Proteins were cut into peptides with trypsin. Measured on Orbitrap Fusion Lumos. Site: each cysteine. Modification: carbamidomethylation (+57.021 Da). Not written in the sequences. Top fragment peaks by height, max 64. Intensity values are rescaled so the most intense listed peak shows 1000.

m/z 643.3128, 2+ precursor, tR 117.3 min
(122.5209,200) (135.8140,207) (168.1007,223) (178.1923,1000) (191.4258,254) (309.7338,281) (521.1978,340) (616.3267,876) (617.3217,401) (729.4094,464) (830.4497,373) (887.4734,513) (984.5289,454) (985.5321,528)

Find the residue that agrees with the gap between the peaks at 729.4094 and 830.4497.
With a residue mass of 101.0477, threonine (T) matches the gap of 101.0403.

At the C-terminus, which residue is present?
Arginine, R.

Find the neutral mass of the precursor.
By the relation M = (m/z − 1.00728) × 2, M is 1284.611 Da.

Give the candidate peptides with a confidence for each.
EGDPGTIFFFR, almost certain

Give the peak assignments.
616.3267 y4 | 729.4094 y5 | 830.4497 y6 | 887.4734 y7 | 984.5289 y8 | 985.5321 y8 M+1

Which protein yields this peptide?
Required for meiotic nuclear division protein 1 homolog (RMND1, Q9NWS8), residues 220 to 230.

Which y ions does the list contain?
y4, y5, y6, y7 and y8.

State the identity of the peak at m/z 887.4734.
The ion y7 accounts for m/z 887.4734: the last 7 residues (GTIFFFR), charge 1+.

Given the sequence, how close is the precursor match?
The calculated value is m/z 643.3142, and the resulting error is -2.2 ppm.